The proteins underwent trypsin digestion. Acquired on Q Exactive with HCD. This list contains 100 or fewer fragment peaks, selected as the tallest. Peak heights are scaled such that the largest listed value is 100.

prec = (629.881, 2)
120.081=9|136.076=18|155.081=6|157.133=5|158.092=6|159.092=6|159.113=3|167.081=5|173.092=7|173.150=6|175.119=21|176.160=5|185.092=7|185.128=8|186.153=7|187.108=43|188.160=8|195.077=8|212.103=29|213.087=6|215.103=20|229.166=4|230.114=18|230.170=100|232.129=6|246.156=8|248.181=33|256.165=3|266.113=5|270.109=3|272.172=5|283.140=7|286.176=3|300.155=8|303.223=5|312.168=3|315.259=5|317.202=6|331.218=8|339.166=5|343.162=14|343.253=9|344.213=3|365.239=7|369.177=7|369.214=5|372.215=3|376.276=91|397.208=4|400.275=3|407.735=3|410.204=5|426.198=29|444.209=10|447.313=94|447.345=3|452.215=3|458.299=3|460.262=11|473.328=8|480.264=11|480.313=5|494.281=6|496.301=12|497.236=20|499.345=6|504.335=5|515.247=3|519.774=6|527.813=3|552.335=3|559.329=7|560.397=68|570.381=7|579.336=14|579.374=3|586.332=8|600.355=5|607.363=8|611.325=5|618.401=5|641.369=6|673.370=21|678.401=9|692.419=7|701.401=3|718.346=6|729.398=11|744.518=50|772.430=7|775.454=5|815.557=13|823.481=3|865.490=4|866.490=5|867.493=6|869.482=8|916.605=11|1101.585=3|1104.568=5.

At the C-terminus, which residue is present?
K, lysine.

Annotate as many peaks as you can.
376.276 y1
447.313 y2
560.397 y3
744.518 y5
815.557 y6
916.605 y7
215.103 b2
343.162 b3
444.209 b4
515.247 b5
426.198 b4-H2O
497.236 b5-H2O
187.108 a2
155.081 internal TA-H2O
157.133 internal AL-CO
173.092 internal TA
185.128 internal AL
212.103 internal QT-H2O
230.114 internal QT
256.165 internal ALA
286.176 internal TAL
230.170 tag ion

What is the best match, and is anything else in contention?
DVQTALALAK[+229.1629]
Confidence: 99%

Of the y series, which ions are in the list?
y1, y2, y3, y5, y6 and y7.